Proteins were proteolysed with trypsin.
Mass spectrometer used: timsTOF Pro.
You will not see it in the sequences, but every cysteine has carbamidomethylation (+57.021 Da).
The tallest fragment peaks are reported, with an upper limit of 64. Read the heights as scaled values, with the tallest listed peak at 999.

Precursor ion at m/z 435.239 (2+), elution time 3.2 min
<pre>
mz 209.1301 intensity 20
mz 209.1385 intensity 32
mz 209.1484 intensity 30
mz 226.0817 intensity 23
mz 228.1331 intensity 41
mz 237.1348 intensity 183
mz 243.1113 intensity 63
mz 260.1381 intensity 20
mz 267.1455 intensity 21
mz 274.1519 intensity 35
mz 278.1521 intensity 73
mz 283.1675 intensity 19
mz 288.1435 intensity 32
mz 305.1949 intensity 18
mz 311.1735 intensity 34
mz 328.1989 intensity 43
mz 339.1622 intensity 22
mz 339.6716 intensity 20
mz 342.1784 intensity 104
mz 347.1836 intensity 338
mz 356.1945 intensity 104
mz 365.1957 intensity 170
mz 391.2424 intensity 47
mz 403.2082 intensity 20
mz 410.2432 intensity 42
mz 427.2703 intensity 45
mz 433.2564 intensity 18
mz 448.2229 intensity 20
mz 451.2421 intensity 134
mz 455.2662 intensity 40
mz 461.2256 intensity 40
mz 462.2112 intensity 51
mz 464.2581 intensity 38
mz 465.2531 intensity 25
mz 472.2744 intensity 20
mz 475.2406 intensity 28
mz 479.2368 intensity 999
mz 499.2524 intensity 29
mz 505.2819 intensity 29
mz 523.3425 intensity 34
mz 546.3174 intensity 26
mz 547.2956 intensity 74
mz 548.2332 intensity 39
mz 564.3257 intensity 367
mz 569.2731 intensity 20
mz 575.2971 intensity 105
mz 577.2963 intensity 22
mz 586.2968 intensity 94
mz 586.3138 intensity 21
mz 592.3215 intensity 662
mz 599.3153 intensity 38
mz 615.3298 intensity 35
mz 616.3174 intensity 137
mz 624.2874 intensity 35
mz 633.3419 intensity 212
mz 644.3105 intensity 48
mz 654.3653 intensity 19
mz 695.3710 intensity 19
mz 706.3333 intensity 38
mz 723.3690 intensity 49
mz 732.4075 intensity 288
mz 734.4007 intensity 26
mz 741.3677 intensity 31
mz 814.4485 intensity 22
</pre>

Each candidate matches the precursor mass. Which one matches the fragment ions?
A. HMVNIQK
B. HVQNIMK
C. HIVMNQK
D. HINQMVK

(B)

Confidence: high
Interpreted peaks:
mz,ion
209.14,a2
228.13,int. VQ
237.13,b2
243.11,int. QN
278.15,y2
342.18,int. VQN
347.18,b3-H2O
356.19,int. QNI
365.20,b3
391.24,y3
451.24,a4
455.27,int. VQNI
461.23,b4-H2O
462.21,b4-NH3
479.24,b4
505.28,y4
564.33,a5
575.30,b5-NH3
592.32,b5
616.32,y5-NH3
633.34,y5
695.37,a6
706.33,b6-NH3
723.37,b6
732.41,y6